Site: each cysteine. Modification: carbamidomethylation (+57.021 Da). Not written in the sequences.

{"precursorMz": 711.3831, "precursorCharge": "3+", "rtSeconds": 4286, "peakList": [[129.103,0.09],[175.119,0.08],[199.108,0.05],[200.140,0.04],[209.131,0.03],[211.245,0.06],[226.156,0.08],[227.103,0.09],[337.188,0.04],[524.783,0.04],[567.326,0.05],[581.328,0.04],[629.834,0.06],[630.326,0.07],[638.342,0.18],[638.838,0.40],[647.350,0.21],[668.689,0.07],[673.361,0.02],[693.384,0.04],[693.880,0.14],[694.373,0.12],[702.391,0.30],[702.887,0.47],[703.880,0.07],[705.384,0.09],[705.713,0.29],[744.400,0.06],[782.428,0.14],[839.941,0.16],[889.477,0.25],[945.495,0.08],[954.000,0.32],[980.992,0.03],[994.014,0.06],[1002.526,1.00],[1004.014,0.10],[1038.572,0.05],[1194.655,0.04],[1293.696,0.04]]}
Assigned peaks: nothing assigned
Call: unidentified
Neutral mass: 2131.127 Da

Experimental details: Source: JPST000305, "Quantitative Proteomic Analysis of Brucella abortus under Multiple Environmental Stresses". Source species: Brucella abortus. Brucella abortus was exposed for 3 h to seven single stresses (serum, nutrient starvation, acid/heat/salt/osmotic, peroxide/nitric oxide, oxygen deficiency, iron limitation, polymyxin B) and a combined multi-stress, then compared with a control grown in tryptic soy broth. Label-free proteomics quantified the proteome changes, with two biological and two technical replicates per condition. Sample conditions: strain: 104-M; material: cells. Proteins were subjected to digestion with trypsin. Tandem mass spectra were obtained on Q Exactive.